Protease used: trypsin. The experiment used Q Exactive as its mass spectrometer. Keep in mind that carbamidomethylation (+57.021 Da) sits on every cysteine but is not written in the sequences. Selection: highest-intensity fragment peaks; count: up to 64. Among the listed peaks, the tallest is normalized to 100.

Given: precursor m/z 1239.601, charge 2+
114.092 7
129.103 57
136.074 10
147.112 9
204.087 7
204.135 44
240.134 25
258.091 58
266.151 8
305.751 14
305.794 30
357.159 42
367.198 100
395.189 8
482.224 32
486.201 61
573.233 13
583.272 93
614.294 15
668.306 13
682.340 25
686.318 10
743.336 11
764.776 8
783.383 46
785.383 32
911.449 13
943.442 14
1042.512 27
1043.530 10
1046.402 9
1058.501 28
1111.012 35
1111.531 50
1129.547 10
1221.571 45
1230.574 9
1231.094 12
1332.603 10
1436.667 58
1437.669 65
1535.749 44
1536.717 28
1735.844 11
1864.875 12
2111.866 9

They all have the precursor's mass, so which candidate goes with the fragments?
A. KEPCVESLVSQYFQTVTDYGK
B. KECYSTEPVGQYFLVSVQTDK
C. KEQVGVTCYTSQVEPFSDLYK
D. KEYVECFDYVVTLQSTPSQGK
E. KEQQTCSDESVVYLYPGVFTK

Final answer: A, KEPCVESLVSQYFQTVTDYGK. Matched b and y ions: 20 for A, 3 for B, 2 for C, 3 for D and 2 for E.

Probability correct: 99%
Peak assignments:
ion	m/z
y1	147.112
y2	204.135
y3	367.198
y4	482.224
y5	583.272
y6	682.340
y7	783.383
y8	911.449
y9	1058.501
y10	1221.571
y12	1436.667
y13	1535.749
y15	1735.844
y16	1864.875
y19²⁺	1111.012
b5	614.294
b6	743.336
b8	943.442
b9	1042.512
b10	1129.547
y1-H2O	129.103
y11-NH3	1332.603
b2-H2O	240.134
b10-H2O	1111.531
precursor-H2O²⁺	1230.574
precursor-NH3²⁺	1231.094
internal PC	258.091
internal PCV	357.159
internal EPCV	486.201
internal PCVES	573.233
internal PCVESL	686.318
immonium Y	136.074
y12 isotope	1437.669